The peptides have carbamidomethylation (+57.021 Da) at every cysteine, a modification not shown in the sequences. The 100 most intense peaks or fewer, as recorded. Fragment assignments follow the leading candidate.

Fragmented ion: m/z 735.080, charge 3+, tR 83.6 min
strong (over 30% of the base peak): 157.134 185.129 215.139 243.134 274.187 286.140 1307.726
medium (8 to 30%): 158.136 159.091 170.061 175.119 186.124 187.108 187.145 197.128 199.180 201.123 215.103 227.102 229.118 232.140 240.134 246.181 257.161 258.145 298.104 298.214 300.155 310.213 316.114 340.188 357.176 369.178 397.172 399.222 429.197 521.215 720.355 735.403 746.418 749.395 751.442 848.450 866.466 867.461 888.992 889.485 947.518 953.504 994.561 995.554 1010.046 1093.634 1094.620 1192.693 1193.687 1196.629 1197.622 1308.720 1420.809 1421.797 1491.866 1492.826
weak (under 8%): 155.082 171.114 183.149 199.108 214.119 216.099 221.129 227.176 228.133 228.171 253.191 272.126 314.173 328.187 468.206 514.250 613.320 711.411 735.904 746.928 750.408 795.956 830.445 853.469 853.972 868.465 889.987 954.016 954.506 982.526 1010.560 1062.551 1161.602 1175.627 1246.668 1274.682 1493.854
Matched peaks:
a2+ 157.13
b2+ 185.13
y11+ 1307.73
int(ADV) 286.14
y9+ 1093.63
y8+ 994.56
y11+ isotope 1308.72
y16++ 888.99
y12+ 1420.81
y13+ 1491.87
y7+ 866.47
int(ALD) 300.16
int(DVAL) 399.22
y6+ 751.44
int(EAD) 316.11
y7-H2O+ 848.45
y10+ 1192.69
int(ADVA) 357.18
b3+ 298.21
y2+ 246.18
y7+ isotope 867.46
int(EAD-H2O) 298.10
y18++ 1010.05
y13++ 746.42
y17++ 953.50
int(LEAD) 429.20
y10+ isotope 1193.69
a2+ isotope 158.14
int(LDV) 328.19
y15++ isotope 853.97
int(LEA) 314.17
y2-H2O+ 228.17
y14++ 795.96
b6+ 613.32
y15++ 853.47
y7+ 2nd isotope 868.47
Top hit: ALLEADVALDVVKDFTEKVK
Match confidence: firm
Mods: none
Elemental formula: C100H167N23O32
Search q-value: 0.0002
Order not fixed by the main ion series: A1-L2, F15-K18, V19-K20

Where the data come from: The sample analysed here came from Hyphomicrobium sp. MC8b. The sample: strain: MC8b; material: cells; medium: mineral minimal medium; time: exponential phase; genome: PRJEB40967. The protease here was trypsin. The peptides were measured on Q Exactive HF.